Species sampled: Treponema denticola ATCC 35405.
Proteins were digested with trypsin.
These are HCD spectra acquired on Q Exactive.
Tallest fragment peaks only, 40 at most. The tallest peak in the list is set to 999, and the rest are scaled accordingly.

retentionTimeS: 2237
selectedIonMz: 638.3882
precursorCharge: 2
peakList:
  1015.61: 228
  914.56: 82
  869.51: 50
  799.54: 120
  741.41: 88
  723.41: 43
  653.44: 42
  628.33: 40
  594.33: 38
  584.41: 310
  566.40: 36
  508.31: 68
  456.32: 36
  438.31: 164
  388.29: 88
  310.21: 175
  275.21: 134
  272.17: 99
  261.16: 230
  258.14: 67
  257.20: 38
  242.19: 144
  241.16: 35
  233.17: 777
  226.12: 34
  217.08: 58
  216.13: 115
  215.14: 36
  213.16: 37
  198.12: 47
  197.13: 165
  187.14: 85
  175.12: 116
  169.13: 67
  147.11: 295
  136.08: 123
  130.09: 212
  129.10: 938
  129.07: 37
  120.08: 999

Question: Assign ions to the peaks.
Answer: 120.08 -> immonium F, 129.10 -> y1-H2O, 233.17 -> a2, 584.41 -> y5, 147.11 -> y1, 261.16 -> b2, 1015.61 -> y9, 130.09 -> y1-NH3, 310.21 -> int. PVL, 197.13 -> int. PV, 438.31 -> int. KPVL, 242.19 -> int. LK, 275.21 -> y2, 799.54 -> y7, 216.13 -> int. SK, 388.29 -> y3, 187.14 -> int. LT-CO, 914.56 -> y8, 508.31 -> y9++, 169.13 -> int. PV-CO, 217.08 -> int. TD, 198.12 -> int. SK-H2O, 257.20 -> y2-H2O, 213.16 -> int. VL, 215.14 -> int. LT

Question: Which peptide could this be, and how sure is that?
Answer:
* FLTDSKPVLKK - almost certain, 99%

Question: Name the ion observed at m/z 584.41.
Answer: The ion y5 gives the peak at m/z 584.41; it corresponds to the last 5 residues (PVLKK), charge 1+.

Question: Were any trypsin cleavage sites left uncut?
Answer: 1 left uncut: after K10.